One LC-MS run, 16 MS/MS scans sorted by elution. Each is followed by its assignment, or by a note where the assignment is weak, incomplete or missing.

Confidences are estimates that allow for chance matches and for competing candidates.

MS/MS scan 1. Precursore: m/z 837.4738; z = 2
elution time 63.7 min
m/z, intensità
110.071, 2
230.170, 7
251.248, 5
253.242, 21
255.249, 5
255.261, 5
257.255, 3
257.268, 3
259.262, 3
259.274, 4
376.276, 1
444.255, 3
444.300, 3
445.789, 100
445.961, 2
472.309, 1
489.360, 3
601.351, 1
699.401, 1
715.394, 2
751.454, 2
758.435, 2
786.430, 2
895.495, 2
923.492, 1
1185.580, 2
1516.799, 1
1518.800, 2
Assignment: K(+229.16)NENAHFDIK(+229.16)
Probability: 0.85
Calculated monoisotopic mass: 1672.9302 Da
Matched intensity: 15%
Ions assigned:
y1 +K(+229.16): 376.276
y2 +I: 489.360
y4 +FD: 751.454
b2 +K(+229.16)N: 472.309
b3 +E: 601.351
b4 +N: 715.394
b5 +A: 786.430
b6 +H: 923.492
b8 +FD: 1185.580
a5: 758.435
a6: 895.495
imm. H: 110.071
intact tag: 230.170

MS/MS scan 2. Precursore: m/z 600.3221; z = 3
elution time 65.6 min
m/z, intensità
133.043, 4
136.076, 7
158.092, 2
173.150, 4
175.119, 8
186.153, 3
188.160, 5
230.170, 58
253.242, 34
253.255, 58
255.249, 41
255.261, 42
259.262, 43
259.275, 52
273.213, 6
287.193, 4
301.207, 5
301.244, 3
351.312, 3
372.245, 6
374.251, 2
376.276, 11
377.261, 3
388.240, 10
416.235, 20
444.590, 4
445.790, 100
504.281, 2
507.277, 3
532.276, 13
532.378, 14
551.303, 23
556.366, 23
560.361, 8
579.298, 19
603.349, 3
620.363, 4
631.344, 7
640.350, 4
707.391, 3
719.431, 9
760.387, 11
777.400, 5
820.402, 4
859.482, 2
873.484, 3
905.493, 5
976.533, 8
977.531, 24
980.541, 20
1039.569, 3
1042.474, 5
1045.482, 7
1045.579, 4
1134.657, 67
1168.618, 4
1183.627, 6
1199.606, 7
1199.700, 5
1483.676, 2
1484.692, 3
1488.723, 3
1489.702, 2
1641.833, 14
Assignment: (+229.16)-AAC(+57.02)VEYQTDK(+229.16)R
Probability: 0.90
Calculated monoisotopic mass: 1797.9449 Da
Matched intensity: 18%
Source protein: Elongation factor Tu, mitochondrial (MGAL_10B052720, A0A8B6EGY0)
Ions assigned:
y1 +R: 175.119
y2 +K(+229.16): 532.378
y6: 1039.569
y7 +E: 1168.618
b1 +(+229.16)-A: 301.207
b2 +A: 372.245
b3 +C(+57.02): 532.276
b4 +V: 631.344
b5 +E: 760.387
y1-17: 158.092
y5-17: 859.482
a1: 273.213
a3: 504.281
a4: 603.349
imm. C(cam): 133.043
imm. Y: 136.076
intact tag: 230.170

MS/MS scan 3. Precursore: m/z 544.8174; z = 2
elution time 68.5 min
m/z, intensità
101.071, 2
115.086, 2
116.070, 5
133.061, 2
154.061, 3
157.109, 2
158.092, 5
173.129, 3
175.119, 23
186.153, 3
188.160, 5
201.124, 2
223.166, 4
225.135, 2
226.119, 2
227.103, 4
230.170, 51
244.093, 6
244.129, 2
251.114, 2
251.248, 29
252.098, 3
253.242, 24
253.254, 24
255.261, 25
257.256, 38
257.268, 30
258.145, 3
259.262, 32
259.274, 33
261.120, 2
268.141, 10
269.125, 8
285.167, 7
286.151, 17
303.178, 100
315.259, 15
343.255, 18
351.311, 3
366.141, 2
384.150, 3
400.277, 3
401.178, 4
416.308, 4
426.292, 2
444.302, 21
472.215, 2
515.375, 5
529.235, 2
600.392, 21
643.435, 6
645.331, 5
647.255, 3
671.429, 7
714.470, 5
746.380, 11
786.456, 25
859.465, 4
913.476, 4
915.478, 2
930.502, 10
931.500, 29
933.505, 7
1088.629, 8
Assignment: no confident match

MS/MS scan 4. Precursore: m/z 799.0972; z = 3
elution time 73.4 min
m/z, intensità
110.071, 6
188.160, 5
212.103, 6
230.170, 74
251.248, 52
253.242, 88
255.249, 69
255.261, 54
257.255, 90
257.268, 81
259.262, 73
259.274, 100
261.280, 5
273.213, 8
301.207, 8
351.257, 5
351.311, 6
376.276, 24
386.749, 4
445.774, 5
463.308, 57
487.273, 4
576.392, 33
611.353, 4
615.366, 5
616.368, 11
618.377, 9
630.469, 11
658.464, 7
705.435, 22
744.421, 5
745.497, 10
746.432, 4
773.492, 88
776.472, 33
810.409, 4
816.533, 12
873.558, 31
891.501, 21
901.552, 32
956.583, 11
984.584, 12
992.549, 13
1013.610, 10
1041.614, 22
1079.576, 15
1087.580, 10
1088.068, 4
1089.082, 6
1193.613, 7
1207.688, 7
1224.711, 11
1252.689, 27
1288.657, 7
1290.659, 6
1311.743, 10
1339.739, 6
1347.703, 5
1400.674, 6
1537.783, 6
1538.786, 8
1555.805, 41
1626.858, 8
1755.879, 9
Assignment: unidentified

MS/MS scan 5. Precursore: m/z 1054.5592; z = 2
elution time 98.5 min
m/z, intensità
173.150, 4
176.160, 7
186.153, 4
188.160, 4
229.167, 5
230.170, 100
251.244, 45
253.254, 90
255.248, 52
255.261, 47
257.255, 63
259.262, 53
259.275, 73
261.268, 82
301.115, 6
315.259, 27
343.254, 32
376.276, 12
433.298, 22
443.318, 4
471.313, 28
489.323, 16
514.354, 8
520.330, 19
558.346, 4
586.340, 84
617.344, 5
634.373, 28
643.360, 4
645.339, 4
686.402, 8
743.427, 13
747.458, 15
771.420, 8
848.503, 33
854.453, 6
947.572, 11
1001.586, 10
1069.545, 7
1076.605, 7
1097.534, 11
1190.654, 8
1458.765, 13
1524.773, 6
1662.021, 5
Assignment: (+229.16)-LQN(+0.98)GQM(+15.99)NEVTLNSGK(+229.16)
Probability: 0.99
Calculated monoisotopic mass: 2107.0985 Da
Matched intensity: 44%
Source protein: Hemicentin (MGAL_10B047027, A0A8B6FU41)
Ions assigned:
y1 +K(+229.16): 376.276
y2 +G: 433.298
y3 +S: 520.330
y4 +N: 634.373
y5 +L: 747.458
y6 +T: 848.503
y7 +V: 947.572
y8 +E: 1076.605
y9 +N: 1190.654
b1 +(+229.16)-L: 343.254
b2 +Q: 471.313
b3 +N(+0.98): 586.340
b4 +G: 643.360
b5 +Q: 771.420
y4-17: 617.344
b6-64: 854.453
a1: 315.259
a2: 443.318
a3: 558.346
a5: 743.427
int. QN(+0.98)G: 301.115
intact tag: 230.170

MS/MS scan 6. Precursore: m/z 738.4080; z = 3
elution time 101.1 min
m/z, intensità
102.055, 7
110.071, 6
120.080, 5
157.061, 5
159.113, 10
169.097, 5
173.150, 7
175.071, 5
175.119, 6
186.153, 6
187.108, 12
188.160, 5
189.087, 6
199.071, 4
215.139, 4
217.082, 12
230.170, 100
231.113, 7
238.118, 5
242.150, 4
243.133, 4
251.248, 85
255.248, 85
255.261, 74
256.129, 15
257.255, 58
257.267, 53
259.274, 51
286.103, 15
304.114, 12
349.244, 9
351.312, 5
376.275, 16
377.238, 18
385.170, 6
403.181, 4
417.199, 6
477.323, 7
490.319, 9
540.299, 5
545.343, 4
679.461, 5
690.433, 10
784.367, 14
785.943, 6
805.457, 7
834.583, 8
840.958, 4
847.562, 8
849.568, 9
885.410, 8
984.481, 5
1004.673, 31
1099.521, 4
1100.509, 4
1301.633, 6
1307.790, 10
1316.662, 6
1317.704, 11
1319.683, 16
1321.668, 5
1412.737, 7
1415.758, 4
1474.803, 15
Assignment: VSSELQFDSTDGIK(+229.16)TK(+229.16)
Probability: 0.90
Calculated monoisotopic mass: 2212.1993 Da
Matched intensity: 22%
Ions assigned:
y1 +K(+229.16): 376.275
y2 +T: 477.323
y3 +K(+229.16): 834.583
y8: 1307.790
b2 +VS: 187.108
b4 +SE: 403.181
y11-17^2+: 840.958
b2-18: 169.097
b3-18: 256.129
b4-18: 385.170
a2: 159.113
imm. E: 102.055
imm. F: 120.080
intact tag: 230.170

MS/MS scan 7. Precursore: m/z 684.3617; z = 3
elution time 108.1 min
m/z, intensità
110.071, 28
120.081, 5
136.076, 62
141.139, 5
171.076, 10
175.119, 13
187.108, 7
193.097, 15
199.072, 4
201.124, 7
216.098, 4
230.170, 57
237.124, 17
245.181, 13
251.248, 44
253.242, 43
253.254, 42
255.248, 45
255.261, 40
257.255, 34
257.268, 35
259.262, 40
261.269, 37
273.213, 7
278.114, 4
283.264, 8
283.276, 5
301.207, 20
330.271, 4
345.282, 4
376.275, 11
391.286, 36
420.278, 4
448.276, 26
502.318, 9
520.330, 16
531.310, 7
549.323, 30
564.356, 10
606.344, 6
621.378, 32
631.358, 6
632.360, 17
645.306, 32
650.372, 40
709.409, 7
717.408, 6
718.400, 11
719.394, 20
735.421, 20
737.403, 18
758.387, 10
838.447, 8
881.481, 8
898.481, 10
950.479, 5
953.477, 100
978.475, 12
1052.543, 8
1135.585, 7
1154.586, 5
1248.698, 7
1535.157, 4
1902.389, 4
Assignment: (+229.16)-AFTTSTDVTYNTGK(+229.16)S
Probability: 0.99
Calculated monoisotopic mass: 2050.0624 Da
Matched intensity: 45%
Ions assigned:
y3 +GK(+229.16)S: 520.330
y4 +T: 621.378
y5 +N: 735.421
y6 +Y: 898.481
b1 +(+229.16)-A: 301.207
b2 +F: 448.276
b3 +T: 549.323
b4 +T: 650.372
b5 +S: 737.403
b6 +T: 838.447
b7 +D: 953.477
b8 +V: 1052.543
y3-18: 502.318
y5-18: 717.408
y5-17: 718.400
b3-18: 531.310
b4-18: 632.360
b5-18: 719.394
b9-18: 1135.585
a1: 273.213
a2: 420.278
a5: 709.409
imm. F: 120.081
imm. Y: 136.076
intact tag: 230.170

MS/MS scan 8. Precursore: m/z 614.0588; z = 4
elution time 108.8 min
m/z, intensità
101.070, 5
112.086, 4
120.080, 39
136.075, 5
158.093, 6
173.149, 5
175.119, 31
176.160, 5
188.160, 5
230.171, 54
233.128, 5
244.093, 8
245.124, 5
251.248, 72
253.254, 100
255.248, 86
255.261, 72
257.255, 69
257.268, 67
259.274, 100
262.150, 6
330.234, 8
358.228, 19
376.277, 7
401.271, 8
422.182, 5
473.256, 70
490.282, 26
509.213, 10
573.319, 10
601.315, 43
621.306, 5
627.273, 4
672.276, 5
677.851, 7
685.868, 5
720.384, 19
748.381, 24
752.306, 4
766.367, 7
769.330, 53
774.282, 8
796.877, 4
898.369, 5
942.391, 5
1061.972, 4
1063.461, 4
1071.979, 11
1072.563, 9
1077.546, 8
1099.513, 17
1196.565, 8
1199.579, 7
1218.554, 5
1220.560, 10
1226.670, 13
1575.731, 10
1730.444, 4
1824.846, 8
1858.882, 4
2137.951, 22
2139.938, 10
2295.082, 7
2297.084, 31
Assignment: (+229.16)-QDQFITDVK(+229.16)EPYSC(+57.02)SR and a sodium ion in place of a proton (+21.982 Da), position not fixed by the fragments
Probability: 0.90
Source protein: Vitellogenin (MGAL_10B083961, A0A8B6F3S5)
Ions assigned:
y1 +R: 175.119
y2 +S: 262.150
y3 +C(+57.02): 422.182
y4 +S: 509.213
y5 +Y: 672.276
y6 +P: 769.330
y7 +E: 898.369
y9^2+ +VK(+229.16): 677.851
y11^2+ +TD(+21.98): 796.877
b1 +(+229.16)-Q: 358.228
b2 +D: 473.256
b3 +Q: 601.315
b4 +F: 748.381
b7 +ITD(+21.98): 1099.513
y1-17: 158.093
y2-17: 245.124
y6-17: 752.306
y11-17: 1575.731
a1: 330.234
a3: 573.319
a4: 720.384
imm. Q: 101.070
imm. R-17: 112.086
imm. F: 120.080
imm. Y: 136.075
intact tag: 230.171

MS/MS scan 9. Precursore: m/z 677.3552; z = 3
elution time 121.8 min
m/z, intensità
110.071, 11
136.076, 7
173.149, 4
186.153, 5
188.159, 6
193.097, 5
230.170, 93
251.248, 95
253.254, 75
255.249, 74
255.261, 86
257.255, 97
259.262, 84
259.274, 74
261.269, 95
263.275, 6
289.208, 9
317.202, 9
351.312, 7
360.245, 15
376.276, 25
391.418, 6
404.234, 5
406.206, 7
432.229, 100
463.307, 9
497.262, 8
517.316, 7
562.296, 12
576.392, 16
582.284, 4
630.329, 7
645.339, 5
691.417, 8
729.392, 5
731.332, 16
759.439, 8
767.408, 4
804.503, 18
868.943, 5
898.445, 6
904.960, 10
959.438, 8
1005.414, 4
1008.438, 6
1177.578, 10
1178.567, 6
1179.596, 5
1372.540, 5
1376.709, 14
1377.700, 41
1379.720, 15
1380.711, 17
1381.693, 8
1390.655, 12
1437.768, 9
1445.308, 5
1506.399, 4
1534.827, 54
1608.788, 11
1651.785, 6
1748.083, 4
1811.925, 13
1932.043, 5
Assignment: (+229.16)-SDPTVNM(+15.99)VDIDLSK(+229.16), carrying a sodium ion in place of a proton (+21.982 Da) at an undetermined site
Probability: 0.90
Ions assigned:
y1 +K(+229.16): 376.276
y2 +S: 463.307
y3 +L: 576.392
y4 +D: 691.417
y5 +I: 804.503
b1 +(+229.16)-S: 317.202
b2 +D: 432.229
b4 +PT: 630.329
b5 +V: 729.392
y11-64: 1437.768
y12-64: 1534.827
a1: 289.208
a2: 404.234
intact tag: 230.170

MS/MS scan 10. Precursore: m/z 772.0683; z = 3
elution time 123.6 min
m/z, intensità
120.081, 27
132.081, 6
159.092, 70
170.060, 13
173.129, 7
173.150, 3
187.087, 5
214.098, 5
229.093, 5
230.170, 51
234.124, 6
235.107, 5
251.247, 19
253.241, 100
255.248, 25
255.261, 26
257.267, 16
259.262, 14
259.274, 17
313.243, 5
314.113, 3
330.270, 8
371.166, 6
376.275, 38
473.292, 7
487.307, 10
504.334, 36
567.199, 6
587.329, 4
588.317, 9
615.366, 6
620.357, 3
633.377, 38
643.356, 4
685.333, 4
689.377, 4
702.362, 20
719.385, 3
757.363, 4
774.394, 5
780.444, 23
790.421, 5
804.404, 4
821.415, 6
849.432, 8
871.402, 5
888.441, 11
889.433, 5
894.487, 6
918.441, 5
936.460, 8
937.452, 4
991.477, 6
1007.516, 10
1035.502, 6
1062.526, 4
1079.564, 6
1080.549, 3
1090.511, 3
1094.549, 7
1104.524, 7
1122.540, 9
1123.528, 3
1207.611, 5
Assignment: WNDK(+229.16)DFSIANNFEQK(+229.16)
Probability: 0.99
Calculated monoisotopic mass: 2313.1795 Da
Matched intensity: 49%
Ions assigned:
y1 +K(+229.16): 376.275
y2 +Q: 504.334
y3 +E: 633.377
y4 +F: 780.444
y5 +N: 894.487
y7 +AN: 1079.564
b5: 888.441
b6 +F: 1035.502
b7 +S: 1122.540
y2-17: 487.307
y3-18: 615.366
y8-17^2+: 588.317
b7-18: 1104.524
a6: 1007.516
a7: 1094.549
int. K(+229.16)DF: 620.357
int. NDK(+229.16)D: 702.362
imm. F: 120.081
imm. W: 159.092
intact tag: 230.170

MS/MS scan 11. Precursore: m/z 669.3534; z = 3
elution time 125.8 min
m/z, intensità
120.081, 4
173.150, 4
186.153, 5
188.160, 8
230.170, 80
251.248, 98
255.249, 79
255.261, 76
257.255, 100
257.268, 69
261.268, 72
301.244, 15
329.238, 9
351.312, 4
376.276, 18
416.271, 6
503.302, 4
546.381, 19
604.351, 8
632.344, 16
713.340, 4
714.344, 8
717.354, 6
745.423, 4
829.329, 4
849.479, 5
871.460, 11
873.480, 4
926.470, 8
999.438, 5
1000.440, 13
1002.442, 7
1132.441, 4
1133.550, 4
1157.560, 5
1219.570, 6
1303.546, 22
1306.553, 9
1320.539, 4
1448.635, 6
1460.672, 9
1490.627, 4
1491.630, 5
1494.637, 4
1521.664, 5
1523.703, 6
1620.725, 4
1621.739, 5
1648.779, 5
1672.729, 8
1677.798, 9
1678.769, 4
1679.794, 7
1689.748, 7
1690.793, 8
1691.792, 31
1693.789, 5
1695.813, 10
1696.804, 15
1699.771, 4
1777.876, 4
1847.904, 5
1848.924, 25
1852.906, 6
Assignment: (+229.16)-VSSELQFDSTDGIK(+229.16) with a sodium ion in place of a proton (+21.982 Da) (unlocalised)
Probability: 0.40
Ions assigned:
y1 +K(+229.16): 376.276
y3 +GI: 546.381
y6 +STD: 849.479
y8 +FD(+21.98): 1133.550
y13: 1677.798
b1 +(+229.16)-V: 329.238
b2 +S: 416.271
b3 +S: 503.302
b4 +E: 632.344
b5 +L: 745.423
b6 +Q: 873.480
b8 +FD(+21.98): 1157.560
b11 +STD: 1460.672
a1: 301.244
a4: 604.351
imm. F: 120.081
intact tag: 230.170

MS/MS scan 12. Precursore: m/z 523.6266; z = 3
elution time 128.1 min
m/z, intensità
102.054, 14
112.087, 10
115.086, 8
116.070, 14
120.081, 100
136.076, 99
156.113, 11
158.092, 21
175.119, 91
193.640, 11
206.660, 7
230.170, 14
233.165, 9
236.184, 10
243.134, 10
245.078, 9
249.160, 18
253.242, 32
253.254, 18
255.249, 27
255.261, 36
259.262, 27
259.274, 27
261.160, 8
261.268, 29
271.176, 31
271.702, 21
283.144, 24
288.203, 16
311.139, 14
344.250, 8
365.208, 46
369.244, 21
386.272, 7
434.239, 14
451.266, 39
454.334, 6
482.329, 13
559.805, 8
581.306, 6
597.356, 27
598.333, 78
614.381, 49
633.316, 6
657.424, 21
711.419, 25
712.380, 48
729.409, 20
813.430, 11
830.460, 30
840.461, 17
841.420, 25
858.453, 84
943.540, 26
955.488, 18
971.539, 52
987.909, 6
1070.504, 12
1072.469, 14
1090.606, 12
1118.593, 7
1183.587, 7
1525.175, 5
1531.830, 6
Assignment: (+229.16)-RIDESVHSQLR
Probability: 0.98
Calculated monoisotopic mass: 1567.8633 Da
Matched intensity: 25%
Ions assigned:
y1 +R: 175.119
y2 +L: 288.203
y8: 955.488
y9 +D: 1070.504
y10 +I: 1183.587
b1 +(+229.16)-R: 386.272
b1^2+: 193.640
b3 +ID: 614.381
b5 +ES: 830.460
y1-17: 158.092
y2-17: 271.176
b2-17: 482.329
b3-17: 597.356
b5-17: 813.430
imm. E: 102.054
imm. R-17: 112.087
intact tag: 230.170

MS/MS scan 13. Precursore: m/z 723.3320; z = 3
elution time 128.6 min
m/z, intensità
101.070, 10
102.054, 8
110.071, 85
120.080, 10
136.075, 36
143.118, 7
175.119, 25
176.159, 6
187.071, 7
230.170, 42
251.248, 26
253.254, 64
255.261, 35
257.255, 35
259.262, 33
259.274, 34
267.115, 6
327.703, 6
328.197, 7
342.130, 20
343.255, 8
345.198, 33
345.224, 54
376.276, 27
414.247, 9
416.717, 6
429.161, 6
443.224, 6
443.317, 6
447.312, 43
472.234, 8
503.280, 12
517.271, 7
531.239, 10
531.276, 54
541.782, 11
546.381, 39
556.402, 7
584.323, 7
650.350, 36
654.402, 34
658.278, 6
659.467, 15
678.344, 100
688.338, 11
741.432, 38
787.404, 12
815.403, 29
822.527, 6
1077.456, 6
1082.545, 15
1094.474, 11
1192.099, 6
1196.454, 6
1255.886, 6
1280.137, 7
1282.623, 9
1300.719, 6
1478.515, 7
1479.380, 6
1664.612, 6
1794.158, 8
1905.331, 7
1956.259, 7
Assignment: (+229.16)-DWFHQMYNEGNGN(+0.98)GLR
Probability: 0.99
Calculated monoisotopic mass: 2166.9744 Da
Matched intensity: 48%
Source protein: Uncharacterized protein (MGAL_10B021921, A0A8B6EXQ9)
Ions assigned:
y1 +R: 175.119
y3 +GL: 345.224
y5 +GN(+0.98): 517.271
y7 +GN: 688.338
b1 +(+229.16)-D: 345.198
b2 +W: 531.276
b3 +F: 678.344
b4 +H: 815.403
b5^2+ +Q: 472.234
y3-17: 328.197
y4-17: 443.224
y10-17: 1077.456
a2: 503.280
a3: 650.350
a4: 787.404
int. EG: 187.071
imm. Q: 101.070
imm. E: 102.054
imm. H: 110.071
imm. F: 120.080
imm. Y: 136.075
intact tag: 230.170

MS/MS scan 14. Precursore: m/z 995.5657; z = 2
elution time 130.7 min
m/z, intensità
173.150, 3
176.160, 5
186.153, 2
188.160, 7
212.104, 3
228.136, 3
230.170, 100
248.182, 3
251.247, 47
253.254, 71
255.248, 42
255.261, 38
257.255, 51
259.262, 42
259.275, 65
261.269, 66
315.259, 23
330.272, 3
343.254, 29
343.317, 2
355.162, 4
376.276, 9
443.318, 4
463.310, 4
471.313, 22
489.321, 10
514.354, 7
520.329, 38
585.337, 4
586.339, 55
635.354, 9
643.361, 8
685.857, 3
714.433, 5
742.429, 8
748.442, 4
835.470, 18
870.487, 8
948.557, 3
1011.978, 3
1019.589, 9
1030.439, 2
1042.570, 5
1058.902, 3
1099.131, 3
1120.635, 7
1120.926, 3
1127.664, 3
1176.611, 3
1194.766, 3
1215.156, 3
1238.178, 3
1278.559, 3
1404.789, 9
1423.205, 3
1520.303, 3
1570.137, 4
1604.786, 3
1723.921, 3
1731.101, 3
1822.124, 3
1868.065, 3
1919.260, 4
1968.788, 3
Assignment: (+229.16)-IQN(+0.98)GVQTAISIDGSK(+229.16)
Probability: 0.99
Calculated monoisotopic mass: 1989.1148 Da
Matched intensity: 41%
Source protein: Hemicentin (MGAL_10B047027, A0A8B6FU41)
Ions assigned:
y1 +K(+229.16): 376.276
y2 +S: 463.310
y3 +G: 520.329
y4 +D: 635.354
y5 +I: 748.442
y6 +S: 835.470
y7 +I: 948.557
y8 +A: 1019.589
y9 +T: 1120.635
y12 +GVQ: 1404.789
b1 +(+229.16)-I: 343.254
b2 +Q: 471.313
b3 +N(+0.98): 586.339
b4 +G: 643.361
b5 +V: 742.429
b6 +Q: 870.487
b8 +TA: 1042.570
a1: 315.259
a2: 443.318
a5: 714.433
intact tag: 230.170

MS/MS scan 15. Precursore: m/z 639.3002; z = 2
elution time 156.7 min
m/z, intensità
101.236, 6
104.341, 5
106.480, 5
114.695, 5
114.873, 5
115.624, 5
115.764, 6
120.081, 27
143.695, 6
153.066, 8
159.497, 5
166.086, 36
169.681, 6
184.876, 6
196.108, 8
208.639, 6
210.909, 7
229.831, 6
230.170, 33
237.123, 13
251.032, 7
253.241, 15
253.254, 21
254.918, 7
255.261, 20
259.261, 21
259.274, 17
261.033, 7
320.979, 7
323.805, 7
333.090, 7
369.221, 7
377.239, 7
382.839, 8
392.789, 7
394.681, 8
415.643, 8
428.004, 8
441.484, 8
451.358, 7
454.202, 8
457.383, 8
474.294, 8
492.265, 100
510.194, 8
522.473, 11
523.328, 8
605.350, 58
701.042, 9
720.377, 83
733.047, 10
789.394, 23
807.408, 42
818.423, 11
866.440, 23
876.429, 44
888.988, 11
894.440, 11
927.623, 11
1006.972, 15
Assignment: (+229.16)-FDIDSSM(+15.99)AF
Probability: 0.99
Calculated monoisotopic mass: 1276.5848 Da
Matched intensity: 55%
Source protein: Vitellogenin (MGAL_10B083961, A0A8B6F3S5)
Ions assigned:
y1 +F: 166.086
y2 +A: 237.123
b1 +(+229.16)-F: 377.239
b2 +D: 492.265
b3 +I: 605.350
b4 +D: 720.377
b5 +S: 807.408
b6 +S: 894.440
b5-18: 789.394
b6-18: 876.429
a6: 866.440
imm. F: 120.081
intact tag: 230.170

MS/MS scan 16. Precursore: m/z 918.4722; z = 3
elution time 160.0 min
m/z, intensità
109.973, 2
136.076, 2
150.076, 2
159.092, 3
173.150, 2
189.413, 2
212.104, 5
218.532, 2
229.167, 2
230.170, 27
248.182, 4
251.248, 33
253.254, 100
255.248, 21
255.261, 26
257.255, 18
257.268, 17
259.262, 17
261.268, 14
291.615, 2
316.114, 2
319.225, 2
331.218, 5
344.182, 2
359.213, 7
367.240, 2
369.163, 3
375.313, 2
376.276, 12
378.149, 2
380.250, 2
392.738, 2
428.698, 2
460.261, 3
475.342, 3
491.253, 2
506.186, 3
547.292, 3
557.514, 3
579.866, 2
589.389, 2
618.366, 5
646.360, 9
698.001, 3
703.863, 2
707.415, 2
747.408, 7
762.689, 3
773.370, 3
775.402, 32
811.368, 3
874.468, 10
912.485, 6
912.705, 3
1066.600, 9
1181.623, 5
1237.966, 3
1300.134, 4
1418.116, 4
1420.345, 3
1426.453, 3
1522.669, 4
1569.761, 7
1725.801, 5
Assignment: (+229.16)-ETSVEVPNVSWDDVGGLENVK(+229.16) with a sodium ion in place of a proton (+21.982 Da); the site is not settled
Probability: 0.90
Source protein: Transitional endoplasmic reticulum ATPase (MGAL_10B073396, A0A8B6DJV9)
Ions assigned:
y1 +K(+229.16): 376.276
y2 +V: 475.342
y3 +N: 589.389
y8: 1066.600
y9 +D: 1181.623
y12 +SWD: 1569.761
b1 +(+229.16)-E: 359.213
b2 +T: 460.261
b3 +S: 547.292
b4 +V: 646.360
b5 +E: 775.402
b6 +V: 874.468
a1: 331.218
a4: 618.366
a5: 747.408
precursor-18^3+: 912.485
imm. W: 159.092
intact tag: 230.170

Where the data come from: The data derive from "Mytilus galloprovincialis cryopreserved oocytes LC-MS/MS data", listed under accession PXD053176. This one is from Mytilus galloprovincialis. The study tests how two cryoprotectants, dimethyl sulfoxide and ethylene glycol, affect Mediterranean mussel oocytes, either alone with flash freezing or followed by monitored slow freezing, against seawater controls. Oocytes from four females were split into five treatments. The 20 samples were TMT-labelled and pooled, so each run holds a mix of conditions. Sample details: material: oocytes; multiplexed conditions: seawater control, DMSO 1.5 M, ethylene glycol 1.5 M, each cryoprotectant with flash freezing or monitored slow freezing; fraction: 4. Protease for the digest: trypsin. The instrument in this experiment was LTQ Orbitrap Elite.